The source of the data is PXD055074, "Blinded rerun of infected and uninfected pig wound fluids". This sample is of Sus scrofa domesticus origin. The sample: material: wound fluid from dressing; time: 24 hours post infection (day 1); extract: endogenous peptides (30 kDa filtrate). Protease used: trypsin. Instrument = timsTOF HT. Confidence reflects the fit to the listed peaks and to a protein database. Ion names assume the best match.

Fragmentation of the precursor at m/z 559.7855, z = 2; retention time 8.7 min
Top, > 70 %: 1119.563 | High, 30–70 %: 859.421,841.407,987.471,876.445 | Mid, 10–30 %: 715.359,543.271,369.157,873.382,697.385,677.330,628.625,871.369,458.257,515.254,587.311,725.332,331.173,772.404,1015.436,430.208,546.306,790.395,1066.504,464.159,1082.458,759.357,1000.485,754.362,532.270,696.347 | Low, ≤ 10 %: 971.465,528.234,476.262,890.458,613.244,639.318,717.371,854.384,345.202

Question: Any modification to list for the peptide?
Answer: The answer is no.

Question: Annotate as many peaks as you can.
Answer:
y5 532.27
b4 458.26
b5 +E 587.31
b6 +Q 715.36
b8 +GS 859.42
b8²⁺ 430.21
b9 +Q 987.47
y5-NH3 515.25
y9-NH3 1000.49
b7-H2O 754.36
b8-H2O 841.41

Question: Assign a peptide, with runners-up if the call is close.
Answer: TKVEEQGSQL (98%)

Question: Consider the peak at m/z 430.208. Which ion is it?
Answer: The peak at m/z 430.208 comes from b8²⁺, that is, the first 8 residues (TKVEEQGS), charge 2+.

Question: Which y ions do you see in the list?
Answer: y5.

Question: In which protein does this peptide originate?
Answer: Apolipoprotein E (APOE, P18650), residues 258 to 267 (not unique: other genes encoding it, 3).

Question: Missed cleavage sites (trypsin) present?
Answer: 1 missed: after K2.